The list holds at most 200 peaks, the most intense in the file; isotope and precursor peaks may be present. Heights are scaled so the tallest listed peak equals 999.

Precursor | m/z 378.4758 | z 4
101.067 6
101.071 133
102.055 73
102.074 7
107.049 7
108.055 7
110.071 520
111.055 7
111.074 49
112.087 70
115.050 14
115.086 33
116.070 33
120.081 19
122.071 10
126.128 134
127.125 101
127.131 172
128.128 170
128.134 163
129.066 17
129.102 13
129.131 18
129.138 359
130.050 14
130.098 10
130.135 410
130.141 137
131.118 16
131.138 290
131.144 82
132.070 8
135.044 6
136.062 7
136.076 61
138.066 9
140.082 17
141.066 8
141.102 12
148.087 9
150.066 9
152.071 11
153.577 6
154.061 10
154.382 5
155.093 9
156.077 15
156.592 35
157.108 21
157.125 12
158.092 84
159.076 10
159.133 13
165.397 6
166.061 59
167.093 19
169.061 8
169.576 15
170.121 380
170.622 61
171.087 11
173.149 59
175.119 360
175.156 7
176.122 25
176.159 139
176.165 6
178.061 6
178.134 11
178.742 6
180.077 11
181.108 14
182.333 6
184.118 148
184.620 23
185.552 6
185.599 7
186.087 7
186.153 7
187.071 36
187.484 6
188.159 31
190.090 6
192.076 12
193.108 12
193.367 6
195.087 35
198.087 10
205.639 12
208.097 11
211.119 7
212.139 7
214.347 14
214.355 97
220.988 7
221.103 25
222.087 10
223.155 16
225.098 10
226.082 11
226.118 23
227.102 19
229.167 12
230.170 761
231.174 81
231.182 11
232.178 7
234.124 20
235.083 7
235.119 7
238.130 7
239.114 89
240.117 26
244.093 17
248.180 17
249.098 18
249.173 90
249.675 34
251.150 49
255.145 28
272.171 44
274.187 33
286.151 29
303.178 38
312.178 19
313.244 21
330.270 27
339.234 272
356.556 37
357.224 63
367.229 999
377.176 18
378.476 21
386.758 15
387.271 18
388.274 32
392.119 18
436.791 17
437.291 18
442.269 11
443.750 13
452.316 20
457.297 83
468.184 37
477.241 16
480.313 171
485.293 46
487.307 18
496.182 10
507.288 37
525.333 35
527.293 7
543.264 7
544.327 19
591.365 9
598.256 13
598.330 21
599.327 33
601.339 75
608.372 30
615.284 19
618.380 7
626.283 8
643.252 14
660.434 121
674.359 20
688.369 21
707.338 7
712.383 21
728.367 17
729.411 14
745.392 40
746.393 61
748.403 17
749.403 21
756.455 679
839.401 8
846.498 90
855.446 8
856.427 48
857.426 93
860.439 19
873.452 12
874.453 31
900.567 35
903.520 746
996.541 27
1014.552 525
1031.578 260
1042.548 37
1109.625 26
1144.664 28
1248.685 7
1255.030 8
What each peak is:
101.07: immonium Q
102.06: immonium E
102.07: immonium Q isotope
110.07: immonium H
111.07: immonium H isotope
112.09: immonium R-17
115.05: int. GG
126.13: reporter
127.13: reporter
127.13: reporter
128.13: reporter
128.13: reporter
129.13: reporter
129.14: reporter
130.14: reporter
130.14: reporter
131.14: reporter
131.14: reporter
157.11: y1-18
158.09: y1-17
159.08: int. GE-28
169.06: int. GE-18
175.12: y1
176.12: y1 isotope
184.12: b1(2+)
184.62: b1(2+) isotope
186.09: int. QG
187.07: int. GE
226.08: int. GGE-18
230.17: whole tag
231.17: whole tag isotope
232.18: whole tag 2nd isotope
244.09: int. GGE
286.15: y2-17
303.18: y2
339.23: a1
367.23: b1
378.48: parent(4+)
443.75: y6-17(2+)
452.32: a2
480.31: b2
487.31: int. EK[+229.1629]
507.29: y7-18(2+)
544.33: int. GEK[+229.1629]
608.37: b3
660.43: y3
846.50: y5
903.52: y6
1014.55: y7-17
1031.58: y7
1144.66: y8
Peptide call: [+229.1629]-HLQGGEK[+229.1629]QR
Posterior probability: 0.99
Other candidates: -
Formula: C59[13C]8H113N19[15N]2O18 | Calculated monoisotopic mass: 1509.8782 Da | Intensity explained: 65% | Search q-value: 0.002 | Precursor neutral mass: 1509.874 Da | Stretches of unproven order: G5-E6

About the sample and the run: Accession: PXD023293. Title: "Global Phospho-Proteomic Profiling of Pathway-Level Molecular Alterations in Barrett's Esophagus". Organism(s): Homo sapiens. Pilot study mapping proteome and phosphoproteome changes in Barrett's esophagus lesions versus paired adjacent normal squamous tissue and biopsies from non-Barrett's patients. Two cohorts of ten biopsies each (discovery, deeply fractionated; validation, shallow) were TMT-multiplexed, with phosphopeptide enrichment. Sample conditions: material: esophageal biopsy; multiplexed: Barrett's esophagus, paired adjacent normal and non-Barrett's control biopsies. Peptides were produced with trypsin as the protease. The instrument was Q Exactive HF-X. Charge deconvolution was applied to those fragments whose charge was readable.